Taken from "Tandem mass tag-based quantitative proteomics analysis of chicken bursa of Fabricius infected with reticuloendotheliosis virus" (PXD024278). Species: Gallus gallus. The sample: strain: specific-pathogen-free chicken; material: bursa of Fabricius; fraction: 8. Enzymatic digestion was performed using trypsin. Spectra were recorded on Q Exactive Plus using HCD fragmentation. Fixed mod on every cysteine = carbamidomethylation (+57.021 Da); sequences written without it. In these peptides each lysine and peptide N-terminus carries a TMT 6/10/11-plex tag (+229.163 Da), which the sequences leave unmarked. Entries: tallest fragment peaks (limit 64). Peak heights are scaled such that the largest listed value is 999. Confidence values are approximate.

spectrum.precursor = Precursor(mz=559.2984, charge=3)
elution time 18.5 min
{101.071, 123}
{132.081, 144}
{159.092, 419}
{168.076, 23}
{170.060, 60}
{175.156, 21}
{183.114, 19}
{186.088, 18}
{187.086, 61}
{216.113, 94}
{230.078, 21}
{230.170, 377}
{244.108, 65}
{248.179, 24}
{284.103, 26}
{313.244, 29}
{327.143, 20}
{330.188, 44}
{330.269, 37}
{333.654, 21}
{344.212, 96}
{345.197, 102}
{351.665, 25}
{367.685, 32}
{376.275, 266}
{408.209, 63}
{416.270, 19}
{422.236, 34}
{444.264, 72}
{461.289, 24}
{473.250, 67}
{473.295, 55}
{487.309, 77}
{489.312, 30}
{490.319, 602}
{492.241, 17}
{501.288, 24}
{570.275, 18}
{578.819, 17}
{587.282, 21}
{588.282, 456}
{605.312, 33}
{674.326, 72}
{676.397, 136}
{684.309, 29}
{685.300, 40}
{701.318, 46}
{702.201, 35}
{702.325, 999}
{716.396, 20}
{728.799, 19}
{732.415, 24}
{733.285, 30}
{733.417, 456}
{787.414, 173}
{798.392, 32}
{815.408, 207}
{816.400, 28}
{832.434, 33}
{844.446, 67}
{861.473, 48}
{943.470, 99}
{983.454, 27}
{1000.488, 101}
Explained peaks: 702.325 -> b4+ | 490.319 -> y2+ | 733.417 -> y4+ | 588.282 -> b3+ | 159.092 -> imm(W) | 230.170 -> cleaved tag | 376.275 -> y1+ | 815.408 -> b5+ | 787.414 -> a5+ | 676.397 -> y3+ | 101.071 -> imm(Q) | 1000.488 -> b7+ | 943.470 -> b6+ | 344.212 -> b1+ | 216.113 -> int GW-CO | 674.326 -> a4+ | 844.446 -> y5-NH3+ | 473.250 -> b2+ | 244.108 -> int GW | 473.295 -> y2-NH3+ | 861.473 -> y5+ | 330.188 -> y3-NH3++ | 685.300 -> b4-NH3+ | 684.309 -> b4-H2O+ | 983.454 -> b7-NH3+ | 230.078 -> int DN | 716.396 -> y4-NH3+ | 186.088 -> int QG | 570.275 -> b3-H2O+
Best match: NEDNLQGWNK
Certainty: very high, 99%
PTMs: only the fixed ones
Calculated monoisotopic mass: 1674.8731 Da
Precursor mass error: +0.1 ppm
Explained intensity: 80%
Order taken from the database: none